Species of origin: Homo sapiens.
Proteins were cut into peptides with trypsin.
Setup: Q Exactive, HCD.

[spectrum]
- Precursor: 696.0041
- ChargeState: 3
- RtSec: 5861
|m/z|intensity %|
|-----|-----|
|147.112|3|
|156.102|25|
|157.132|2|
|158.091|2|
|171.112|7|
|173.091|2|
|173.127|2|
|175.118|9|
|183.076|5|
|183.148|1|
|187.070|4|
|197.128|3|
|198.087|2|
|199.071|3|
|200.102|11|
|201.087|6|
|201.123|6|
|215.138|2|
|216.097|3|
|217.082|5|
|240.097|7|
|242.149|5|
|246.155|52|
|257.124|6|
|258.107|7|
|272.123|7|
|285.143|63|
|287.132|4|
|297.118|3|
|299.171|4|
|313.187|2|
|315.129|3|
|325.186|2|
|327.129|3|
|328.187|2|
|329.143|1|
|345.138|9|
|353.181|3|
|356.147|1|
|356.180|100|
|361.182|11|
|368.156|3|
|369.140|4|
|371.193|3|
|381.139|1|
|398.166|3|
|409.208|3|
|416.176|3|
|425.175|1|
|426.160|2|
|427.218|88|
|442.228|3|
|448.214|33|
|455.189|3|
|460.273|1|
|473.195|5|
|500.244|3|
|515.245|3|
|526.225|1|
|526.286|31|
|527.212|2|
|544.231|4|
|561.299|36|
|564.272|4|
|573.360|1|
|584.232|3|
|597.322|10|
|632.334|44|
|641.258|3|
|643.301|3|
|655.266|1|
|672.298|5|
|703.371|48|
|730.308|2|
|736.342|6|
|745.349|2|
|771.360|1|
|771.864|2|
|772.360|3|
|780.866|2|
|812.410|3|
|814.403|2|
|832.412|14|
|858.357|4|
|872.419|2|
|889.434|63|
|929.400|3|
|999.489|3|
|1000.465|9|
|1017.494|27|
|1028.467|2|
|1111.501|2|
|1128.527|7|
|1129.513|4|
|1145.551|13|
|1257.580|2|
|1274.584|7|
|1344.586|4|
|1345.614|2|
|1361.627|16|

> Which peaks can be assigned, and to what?
175.12 → y1 +R
246.16 → y2 +A
361.18 → y3 +D
448.21 → y4 +S
561.30 → y5 +L
632.33 → y6 +A
703.37 → y7 +A
832.41 → y8 +E
889.43 → y9 +G
1017.49 → y10 +Q
1145.55 → y11 +Q
1274.58 → y12 +E
1361.63 → y13 +S
745.35 → y14 2+ +Q
780.87 → y15 2+ +A
156.10 → b1 +(ac)-L
285.14 → b2 +E
356.18 → b3 +A
427.22 → b4 +A
526.29 → b5 +V
597.32 → b6 +A
812.41 → b8 +QS
158.09 → y1-NH3
216.10 → y4-NH3 2+
814.40 → y8-H2O
999.49 → y10-H2O
1000.47 → y10-NH3
500.24 → y10-H2O 2+
1128.53 → y11-NH3
564.27 → y11-H2O 2+
1344.59 → y13-NH3
736.34 → y14-H2O 2+
771.86 → y15-H2O 2+
409.21 → b4-H2O
328.19 → a3
171.11 → int. AV
173.09 → int. EA-CO
173.13 → int. LS-CO
183.08 → int. EA-H2O
187.07 → int. GE
199.07 → int. SE-H2O
200.10 → int. AQ
201.09 → int. EA
201.12 → int. LS
217.08 → int. SE
240.10 → int. EQ-H2O
242.15 → int. AAV
257.12 → int. QQ
258.11 → int. EQ
272.12 → int. EAA
287.13 → int. AQS
297.12 → int. QGE-H2O
299.17 → int. VAQ
313.19 → int. AAVA
315.13 → int. QGE
327.13 → int. QSE-H2O
329.14 → int. GEAA
345.14 → int. QSE
371.19 → int. EAAV
416.18 → int. AQSE
473.20 → int. QSEQ
772.36 → y15-H2O 2+ M+1

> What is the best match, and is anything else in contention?
(ac)-LEAAVAQSEQQGEAALSDAR
Confidence: 0.90

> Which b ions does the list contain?
b1, b2, b3, b4, b5, b6 and b8.

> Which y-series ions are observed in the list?
y1, y2, y3, y4, y5, y6, y7, y8, y9, y10, y11, y12, y13, y14 and y15.

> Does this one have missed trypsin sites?
No missed cleavages.